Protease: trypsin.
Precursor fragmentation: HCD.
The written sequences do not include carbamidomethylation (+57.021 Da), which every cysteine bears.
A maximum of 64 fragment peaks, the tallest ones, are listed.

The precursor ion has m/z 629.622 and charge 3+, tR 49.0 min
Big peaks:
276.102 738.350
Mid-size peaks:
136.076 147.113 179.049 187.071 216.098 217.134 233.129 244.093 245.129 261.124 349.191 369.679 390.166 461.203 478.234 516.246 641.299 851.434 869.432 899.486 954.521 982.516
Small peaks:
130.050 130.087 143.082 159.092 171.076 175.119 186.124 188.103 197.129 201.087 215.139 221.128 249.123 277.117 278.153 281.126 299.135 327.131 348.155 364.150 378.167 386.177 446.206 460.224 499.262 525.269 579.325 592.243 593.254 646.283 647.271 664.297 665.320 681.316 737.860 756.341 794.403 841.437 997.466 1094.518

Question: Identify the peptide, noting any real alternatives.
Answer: NTTFEAEGGELPYEAMK
P(correct): 0.99

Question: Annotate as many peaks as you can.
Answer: 147.113 = y1, 278.153 = y2, 349.191 = y3, 478.234 = y4, 641.299 = y5, 738.350 = y6, 369.679 = y6^2+, 851.434 = y7, 1094.518 = y10, 216.098 = b2, 593.254 = b5, 664.297 = b6, 130.087 = y1-NH3, 261.124 = y2-NH3, 460.224 = y4-H2O, 461.203 = y4-NH3, 299.135 = b3-H2O, 446.206 = b4-H2O, 646.283 = b6-H2O, 647.271 = b6-NH3, 188.103 = a2, 187.071 = internal-EG, 201.087 = internal-EA, 221.128 = internal-TF-CO, 244.093 = internal-EGG, 249.123 = internal-TF, 277.117 = internal-FE, 348.155 = internal-FEA, 364.150 = internal-YEA, 378.167 = internal-TFE, 390.166 = internal-PYE, 592.243 = internal-PYEAM, 136.076 = imm. Y

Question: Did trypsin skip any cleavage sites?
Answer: Zero missed sites.